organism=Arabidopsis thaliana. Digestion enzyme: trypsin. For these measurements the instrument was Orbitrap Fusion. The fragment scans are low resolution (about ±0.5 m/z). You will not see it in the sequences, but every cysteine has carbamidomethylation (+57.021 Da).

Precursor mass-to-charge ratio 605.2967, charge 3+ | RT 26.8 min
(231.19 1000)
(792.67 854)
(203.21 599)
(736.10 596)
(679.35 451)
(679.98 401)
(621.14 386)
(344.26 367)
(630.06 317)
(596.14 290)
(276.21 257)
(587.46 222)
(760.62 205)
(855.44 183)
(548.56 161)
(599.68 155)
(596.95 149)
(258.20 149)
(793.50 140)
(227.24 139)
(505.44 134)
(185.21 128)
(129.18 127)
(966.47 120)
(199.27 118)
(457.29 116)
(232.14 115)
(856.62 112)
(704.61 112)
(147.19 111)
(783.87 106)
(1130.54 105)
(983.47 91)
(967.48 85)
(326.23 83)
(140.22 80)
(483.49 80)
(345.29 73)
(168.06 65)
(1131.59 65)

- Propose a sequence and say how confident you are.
  TELLVQM[Oxidation]QGVGHNDEK 99%

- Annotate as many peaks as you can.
  129.18 y1-H2O
147.19 y1
203.21 a2
231.19 b2
258.20 y2-H2O
276.21 y2
326.23 b3-H2O
344.26 b3
457.29 b4
483.49 y9-H2O++
505.44 y4
599.68 parent-H2O+++
630.06 y11++
679.35 y12++
736.10 y13++
792.67 y14++
855.44 y8
856.62 y8 isotope
966.47 y9-NH3
967.48 y9-NH3 isotope
983.47 y9
1130.54 y10
1131.59 y10 isotope

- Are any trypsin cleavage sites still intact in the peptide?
  No.

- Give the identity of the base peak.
  The ion at m/z 231.19 is b2, corresponding to the first 2 residues (TE), charge 1+.